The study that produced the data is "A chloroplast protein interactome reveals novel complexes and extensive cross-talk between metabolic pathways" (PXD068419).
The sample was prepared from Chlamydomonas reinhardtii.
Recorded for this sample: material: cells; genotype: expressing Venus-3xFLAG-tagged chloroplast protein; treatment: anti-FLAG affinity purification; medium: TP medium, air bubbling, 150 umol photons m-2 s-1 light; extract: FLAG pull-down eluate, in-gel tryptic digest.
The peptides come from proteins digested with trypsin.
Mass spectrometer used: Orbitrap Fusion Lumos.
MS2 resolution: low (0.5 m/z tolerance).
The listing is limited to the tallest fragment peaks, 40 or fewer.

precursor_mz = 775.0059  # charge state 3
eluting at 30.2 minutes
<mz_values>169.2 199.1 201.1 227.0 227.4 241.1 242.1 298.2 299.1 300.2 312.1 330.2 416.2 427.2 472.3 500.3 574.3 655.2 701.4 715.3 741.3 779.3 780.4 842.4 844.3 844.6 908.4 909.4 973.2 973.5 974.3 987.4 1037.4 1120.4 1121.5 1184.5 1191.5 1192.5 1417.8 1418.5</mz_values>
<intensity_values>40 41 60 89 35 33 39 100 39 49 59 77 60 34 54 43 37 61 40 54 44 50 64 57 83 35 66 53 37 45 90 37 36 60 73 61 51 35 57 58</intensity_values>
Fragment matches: y8+ (908.4), y10+ (1184.5), y4+ (416.2), b9+ (842.4), b5+ (472.3), y7+ (779.3), y13++ (741.3), y9+ (1037.4)
Leading candidate: AAEEAVEAAPEAFEESM[Oxidation]ESGPR
Est. probability: 90%
Mass error: +0.0 ppm
Backbone bonds with an ion: 7 of 21
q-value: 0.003
Source protein: Uncharacterized protein (CHLRE_02g084000v5, A8I8A6)
Location: 32-53